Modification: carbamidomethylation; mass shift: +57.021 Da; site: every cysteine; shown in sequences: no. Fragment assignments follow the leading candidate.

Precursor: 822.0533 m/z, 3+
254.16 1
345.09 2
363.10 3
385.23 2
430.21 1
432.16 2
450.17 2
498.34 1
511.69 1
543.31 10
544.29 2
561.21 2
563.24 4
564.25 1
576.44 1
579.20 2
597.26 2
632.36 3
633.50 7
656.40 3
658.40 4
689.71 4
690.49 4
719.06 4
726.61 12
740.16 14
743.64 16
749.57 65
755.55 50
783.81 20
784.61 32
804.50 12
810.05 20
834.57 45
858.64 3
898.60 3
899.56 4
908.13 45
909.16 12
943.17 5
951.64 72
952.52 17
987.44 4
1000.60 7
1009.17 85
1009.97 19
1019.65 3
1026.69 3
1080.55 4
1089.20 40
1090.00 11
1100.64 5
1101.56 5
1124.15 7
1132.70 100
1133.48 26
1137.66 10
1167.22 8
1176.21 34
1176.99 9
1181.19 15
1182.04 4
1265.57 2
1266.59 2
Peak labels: 385.23 y3, 498.34 y4, 658.40 y5, 1265.57 y10, 633.50 y10 2+, 740.16 y12 2+, 783.81 y13 2+, 834.57 y14 2+, 908.13 y15 2+, 951.64 y16 2+, 1009.17 y17 2+, 1089.20 y18 2+, 726.61 y18 3+, 1132.70 y19 2+, 755.55 y19 3+, 1176.21 y20 2+, 563.24 b5, 1167.22 y20-H2O 2+, 632.36 b6-H2O, 564.25 b5 isotope, 1266.59 y10 isotope
Match: LSSCDSFTSTINELNHCLSLR(+10) (0.99)
PTMs: a heavy SILAC label on R21; Elemental formula: C95[13C]6H164N26[15N]4O37S2; Error: -0.7 ppm; Backbone bonds with an ion: 13 of 20; From protein: Bifunctional glutamate/proline--tRNA ligase (EPRS1, P07814); Position in protein: 89-109; Observed mass: 2463.138 Da

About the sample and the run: Organism: Homo sapiens. The sample: strain: 293T; material: cell lysate; extract: streptavidin affinity purification. The sample was digested using trypsin. What were the spectra measured on? LTQ Orbitrap Velos. Low-resolution MS/MS; allow 0.5 m/z on fragment masses.